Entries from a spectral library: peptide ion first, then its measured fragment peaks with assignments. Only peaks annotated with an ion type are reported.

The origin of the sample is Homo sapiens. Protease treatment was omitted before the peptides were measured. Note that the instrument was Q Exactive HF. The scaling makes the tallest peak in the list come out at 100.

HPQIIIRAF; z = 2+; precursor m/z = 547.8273
957.592	100 = y8
110.072	53 = Imm-H
732.477	47 = y6
86.097	47 = Imm-L/I
860.536	39 = y7
235.120	29 = b2
120.081	27 = Imm-F
226.119	14 = int(PQ)
345.168	13 = b3-H2O
619.394	13 = y5
465.290	7 = b8^2+
456.775	5 = b8-NH3^2+
166.087	4 = y1
84.045	4 = Imm-Q-NH3
198.124	3 = int(PQ-CO)
Conf.: 99%

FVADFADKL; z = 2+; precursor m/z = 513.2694
219.150	100 = a2
120.081	90 = Imm-F
779.396	56 = y7
86.097	44 = Imm-L/I
247.145	21 = b2
72.082	19 = Imm-V
334.141	16 = int(ADF)
593.331	15 = y5
260.198	13 = y2
244.130	10 = int(DK)
132.102	8 = y1
375.224	7 = y3
761.382	7 = y7-H2O
708.358	7 = y6
446.262	7 = y4
405.177	6 = int(ADFA)
84.082	4 = Imm-K-NH3
878.460	3 = y8
449.166	2 = int(DFAD)
263.103	1 = int(DF)
171.113	1 = int(VA)
235.108	1 = int(DF-CO)
Conf.: 99%